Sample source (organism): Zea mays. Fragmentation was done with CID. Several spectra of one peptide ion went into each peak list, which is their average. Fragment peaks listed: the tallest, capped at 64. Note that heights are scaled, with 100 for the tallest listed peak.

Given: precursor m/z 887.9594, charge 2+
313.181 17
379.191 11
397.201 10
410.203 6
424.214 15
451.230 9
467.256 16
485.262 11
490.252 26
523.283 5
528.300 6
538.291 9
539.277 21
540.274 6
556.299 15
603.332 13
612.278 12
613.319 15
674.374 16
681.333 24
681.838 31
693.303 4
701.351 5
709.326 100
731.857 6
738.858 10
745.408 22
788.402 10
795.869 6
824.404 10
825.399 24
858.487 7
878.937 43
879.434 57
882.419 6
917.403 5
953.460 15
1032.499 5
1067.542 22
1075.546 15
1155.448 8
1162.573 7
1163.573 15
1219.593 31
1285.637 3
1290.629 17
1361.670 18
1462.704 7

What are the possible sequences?
QAITAAGSGC[Carbamidomethyl]IAALSVER (0.99)

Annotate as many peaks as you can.
313.181 [b3], 397.201 [b4-NH3], 467.256 [b5-H2O], 485.262 [b5], 490.252 [y4], 528.300 [a6], 539.277 [b6-NH3], 540.274 [b6-NH3 isotope], 556.299 [b6], 603.332 [y5], 613.319 [b7], 674.374 [y6], 681.333 [y14++], 681.838 [y14++ isotope], 731.857 [y15++], 745.408 [y7], 788.402 [y16++], 858.487 [y8], 878.937 [prec-H2O++], 879.434 [prec-NH3++], 917.403 [b10], 1075.546 [y10], 1162.573 [y11], 1219.593 [y12], 1285.637 [b14], 1290.629 [y13], 1361.670 [y14], 1462.704 [y15]

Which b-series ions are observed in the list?
b3, b5, b6, b7, b10 and b14.

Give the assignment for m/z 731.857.
What appears at m/z 731.857 is y15++, namely the last 15 residues (TAAGSGCIAALSVER), charge 2+.

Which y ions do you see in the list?
y4, y5, y6, y7, y8, y10, y11, y12, y13, y14, y15 and y16.